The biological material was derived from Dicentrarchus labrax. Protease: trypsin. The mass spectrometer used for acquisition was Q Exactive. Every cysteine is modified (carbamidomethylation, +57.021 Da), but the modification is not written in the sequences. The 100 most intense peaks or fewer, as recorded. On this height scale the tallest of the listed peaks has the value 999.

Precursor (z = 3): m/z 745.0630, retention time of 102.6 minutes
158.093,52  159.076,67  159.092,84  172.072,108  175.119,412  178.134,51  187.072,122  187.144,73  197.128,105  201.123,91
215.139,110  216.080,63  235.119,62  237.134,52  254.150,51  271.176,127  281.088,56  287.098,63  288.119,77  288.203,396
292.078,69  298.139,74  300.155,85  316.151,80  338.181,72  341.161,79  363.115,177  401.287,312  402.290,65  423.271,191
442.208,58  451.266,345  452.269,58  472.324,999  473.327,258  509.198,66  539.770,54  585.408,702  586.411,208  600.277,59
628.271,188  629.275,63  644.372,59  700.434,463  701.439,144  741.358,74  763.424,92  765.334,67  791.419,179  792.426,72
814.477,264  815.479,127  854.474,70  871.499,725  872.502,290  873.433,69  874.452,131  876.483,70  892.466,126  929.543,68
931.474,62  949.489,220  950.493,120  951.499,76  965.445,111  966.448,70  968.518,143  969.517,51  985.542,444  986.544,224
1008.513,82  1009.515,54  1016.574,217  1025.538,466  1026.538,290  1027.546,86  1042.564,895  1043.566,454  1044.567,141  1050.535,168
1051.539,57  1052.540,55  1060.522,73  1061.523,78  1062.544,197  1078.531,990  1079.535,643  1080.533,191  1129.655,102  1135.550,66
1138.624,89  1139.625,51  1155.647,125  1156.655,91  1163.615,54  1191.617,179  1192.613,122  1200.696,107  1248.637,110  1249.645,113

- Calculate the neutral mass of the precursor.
  A neutral mass of 2232.167 Da follows from (m/z − 1.00728) × 3.

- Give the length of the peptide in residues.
  Length: 21 residues.

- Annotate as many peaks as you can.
  175.119 y1, 288.203 y2, 401.287 y3, 472.324 y4, 585.408 y5, 700.434 y6, 814.477 y7, 871.499 y8, 985.542 y9, 1042.564 y10, 1155.647 y11, 215.139 b2, 451.266 b4, 791.419 b7, 892.466 b8, 949.489 b9, 1078.531 b10, 539.770 b10^2, 1191.617 b11, 1248.637 b12, 158.093 y1-17, 271.176 y2-17, 854.474 y8-17, 968.518 y9-17, 1025.538 y10-17, 1138.624 y11-17, 197.128 b2-18, 874.452 b8-18, 931.474 b9-18, 1060.522 b10-18, 187.144 a2, 423.271 a4, 763.424 a7, 1050.535 a10, 1163.615 a11, 159.076 int. TG, 172.072 int. GN, 187.072 int. GE, 201.123 int. TV, 235.119 int. HP, 237.134 int. VH, 287.098 int. GND, 288.119 int. TGE, 300.155 int. GEL, 338.181 int. TVH, 341.161 int. PGW, 442.208 int. PGWT, 628.271 int. PGWTGE, 159.092 immonium W, 402.290 y3 M+1, 452.269 b4 M+1, 473.327 y4 M+1, 586.411 y5 M+1, 629.275 int. PGWTGE M+1, 701.439 y6 M+1, 792.426 b7 M+1, 815.479 y7 M+1, 872.502 y8 M+1, 950.493 b9 M+1, 951.499 b9 M+2, 969.517 y9-17 M+1, 986.544 y9 M+1, 1026.538 y10-17 M+1, 1027.546 y10-17 M+2, 1043.566 y10 M+1, 1044.567 y10 M+2, 1051.539 a10 M+1, 1052.540 a10 M+2, 1061.523 b10-18 M+1, 1079.535 b10 M+1, 1080.533 b10 M+2, 1139.625 y11-17 M+1, 1156.655 y11 M+1, 1192.613 b11 M+1, 1249.645 b12 M+1

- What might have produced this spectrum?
  ITVHPGWTGELGNGNDIAILR - near certain, 99%

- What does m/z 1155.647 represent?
  The peak at m/z 1155.647 comes from y11, that is, the last 11 residues (LGNGNDIAILR), charge 1+.

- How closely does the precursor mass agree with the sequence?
  The expected m/z is 745.0623, making the error +0.9 ppm.

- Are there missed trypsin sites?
  Zero.

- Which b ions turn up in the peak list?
  b2, b4, b7, b8, b9, b10, b11 and b12.